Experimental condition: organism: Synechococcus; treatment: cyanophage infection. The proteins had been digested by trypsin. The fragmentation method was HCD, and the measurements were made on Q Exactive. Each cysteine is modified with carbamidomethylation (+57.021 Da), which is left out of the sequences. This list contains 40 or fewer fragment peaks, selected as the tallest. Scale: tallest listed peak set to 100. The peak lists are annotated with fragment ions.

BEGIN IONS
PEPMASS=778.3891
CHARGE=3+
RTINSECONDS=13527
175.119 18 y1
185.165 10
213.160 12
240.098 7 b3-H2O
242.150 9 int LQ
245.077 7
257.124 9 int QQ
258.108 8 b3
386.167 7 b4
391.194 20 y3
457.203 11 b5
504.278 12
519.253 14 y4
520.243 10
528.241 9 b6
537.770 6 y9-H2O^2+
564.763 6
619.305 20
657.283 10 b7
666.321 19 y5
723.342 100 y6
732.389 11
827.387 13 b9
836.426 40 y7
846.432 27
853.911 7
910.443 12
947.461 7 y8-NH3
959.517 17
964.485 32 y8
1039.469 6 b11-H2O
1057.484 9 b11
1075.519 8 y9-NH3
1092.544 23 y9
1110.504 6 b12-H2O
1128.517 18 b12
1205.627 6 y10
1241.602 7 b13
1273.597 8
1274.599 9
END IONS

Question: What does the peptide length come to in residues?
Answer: Residue count: 22.

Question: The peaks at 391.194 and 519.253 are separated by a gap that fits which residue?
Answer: Gap of 128.059 observed, consistent with residue mass 128.059 for glutamine (Q).

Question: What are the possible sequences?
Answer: {"AGEQAAEGLTEALQQLGFQTDR": 0.90}
Apparently also in the isolation window: IVLGGPYNDVDEVLNLDLSER, 3+, precursor 777.41. Ions: b2 213.160, y4 504.278, y5 619.305, y6 732.389, y7 846.432, y8 959.517